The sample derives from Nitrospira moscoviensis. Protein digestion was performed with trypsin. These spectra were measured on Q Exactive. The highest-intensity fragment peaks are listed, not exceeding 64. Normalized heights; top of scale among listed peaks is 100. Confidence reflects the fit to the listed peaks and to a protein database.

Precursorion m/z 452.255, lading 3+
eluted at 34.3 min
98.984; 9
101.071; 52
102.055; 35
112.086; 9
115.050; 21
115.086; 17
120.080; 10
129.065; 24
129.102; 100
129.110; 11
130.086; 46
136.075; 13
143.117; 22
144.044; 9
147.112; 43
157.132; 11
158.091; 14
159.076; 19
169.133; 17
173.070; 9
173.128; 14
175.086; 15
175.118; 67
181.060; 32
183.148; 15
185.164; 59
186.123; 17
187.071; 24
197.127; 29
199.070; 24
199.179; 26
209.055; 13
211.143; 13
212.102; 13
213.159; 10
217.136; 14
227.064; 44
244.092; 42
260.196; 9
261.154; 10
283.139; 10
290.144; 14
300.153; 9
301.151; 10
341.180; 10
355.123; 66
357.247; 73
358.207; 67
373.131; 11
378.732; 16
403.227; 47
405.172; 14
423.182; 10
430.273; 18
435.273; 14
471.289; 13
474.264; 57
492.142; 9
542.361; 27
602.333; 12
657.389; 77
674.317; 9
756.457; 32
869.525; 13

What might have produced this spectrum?
EDQILVDGKPIK (0.99)

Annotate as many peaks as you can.
101.071 [imm. Q]; 102.055 [a1]; 129.102 [y1-H2O]; 130.086 [y1-NH3]; 147.112 [y1]; 227.064 [b2-H2O]; 260.196 [y2]; 301.151 [internal DGK]; 355.123 [b3-H2O]; 357.247 [y3]; 373.131 [b3]; 378.732 [y7++]; 435.273 [y8++]; 542.361 [y5]; 657.389 [y6]; 756.457 [y7]

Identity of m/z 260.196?
m/z 260.196 is labelled y2, which refers to the last 2 residues (IK), charge 1+.

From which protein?
Glyceraldehyde-3-phosphate dehydrogenase (gapA, A0A0K2G8Y1), residues 62 to 73.

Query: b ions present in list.
b3.